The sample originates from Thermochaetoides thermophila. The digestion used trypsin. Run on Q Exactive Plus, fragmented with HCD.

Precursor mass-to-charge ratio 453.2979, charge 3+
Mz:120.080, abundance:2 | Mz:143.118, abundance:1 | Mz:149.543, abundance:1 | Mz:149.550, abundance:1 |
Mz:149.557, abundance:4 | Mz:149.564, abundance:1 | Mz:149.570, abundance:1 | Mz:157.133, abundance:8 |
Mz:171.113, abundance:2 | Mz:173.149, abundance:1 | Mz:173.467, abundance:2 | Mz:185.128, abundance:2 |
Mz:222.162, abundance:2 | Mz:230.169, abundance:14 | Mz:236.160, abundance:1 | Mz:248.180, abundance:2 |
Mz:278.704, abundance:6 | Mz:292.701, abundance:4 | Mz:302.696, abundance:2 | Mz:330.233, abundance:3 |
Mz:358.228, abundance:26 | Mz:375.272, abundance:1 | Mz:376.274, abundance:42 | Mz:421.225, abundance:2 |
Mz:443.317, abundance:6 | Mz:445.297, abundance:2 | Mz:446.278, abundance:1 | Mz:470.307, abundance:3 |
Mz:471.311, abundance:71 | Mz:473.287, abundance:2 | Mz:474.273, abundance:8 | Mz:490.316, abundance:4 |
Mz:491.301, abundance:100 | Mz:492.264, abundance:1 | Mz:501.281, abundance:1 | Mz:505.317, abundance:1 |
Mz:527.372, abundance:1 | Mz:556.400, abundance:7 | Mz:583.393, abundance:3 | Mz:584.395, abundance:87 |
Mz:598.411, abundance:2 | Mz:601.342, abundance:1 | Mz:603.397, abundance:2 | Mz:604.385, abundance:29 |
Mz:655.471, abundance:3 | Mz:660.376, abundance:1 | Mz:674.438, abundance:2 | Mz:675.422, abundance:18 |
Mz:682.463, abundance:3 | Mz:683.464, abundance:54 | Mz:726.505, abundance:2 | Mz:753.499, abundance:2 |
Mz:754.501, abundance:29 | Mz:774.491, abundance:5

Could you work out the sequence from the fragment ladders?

Charge 3+ and m/z 453.2979 put the neutral mass of the precursor at 1356.872 Da.

y ladder as read from the C-terminus, with water plus a proton (19.018) as the base:
y1 376.274: +357.256 = K(+229.16)
y2 491.301: +115.027 = maybe D
y3 604.385: +113.084 = L/I
y4 675.422: +71.037 = A
y5 774.491: +99.069 = V
Gap between the last y ion and the whole peptide (MH+): 583.39 = a gap of unknown composition

Here is the b series, read from the N-terminus and starting from a proton (1.007):
b1 358.228: +357.221 = Q with the terminal +229.16
b2 471.311: +113.083 = L/I
b3 584.395: +113.084 = L/I
b4 683.464: +99.069 = V
b5 754.501: +71.037 = A
From: last b ion; to: whole peptide (MH+ - H2O); difference: 585.37 = a gap of unknown composition

Putting the steps together: [TMT6plex]-QLLVAL<115.027>K[TMT6plex]. This is not a full sequence. I and L are not distinguished.

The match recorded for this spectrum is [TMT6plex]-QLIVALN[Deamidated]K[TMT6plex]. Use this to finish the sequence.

N[Deamidated] weighs 115.027, for the gap of 115.027.
The peptide's calculated mass is 1356.875 Da.

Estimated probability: 99%
Ion assignments: 143.118 (int(VA-CO)), 157.133 (int(AL-CO)), 171.113 (int(VA)), 185.128 (int(AL)), 230.169 (tag ion), 302.696 (y3^2), 330.233 (a1), 358.228 (b1), 376.274 (y1), 443.317 (a2), 471.311 (b2), 474.273 (y2-NH3), 491.301 (y2), 556.400 (a3), 584.395 (b3), 604.385 (y3), 655.471 (a4), 675.422 (y4), 683.464 (b4), 726.505 (a5), 754.501 (b5), 774.491 (y5)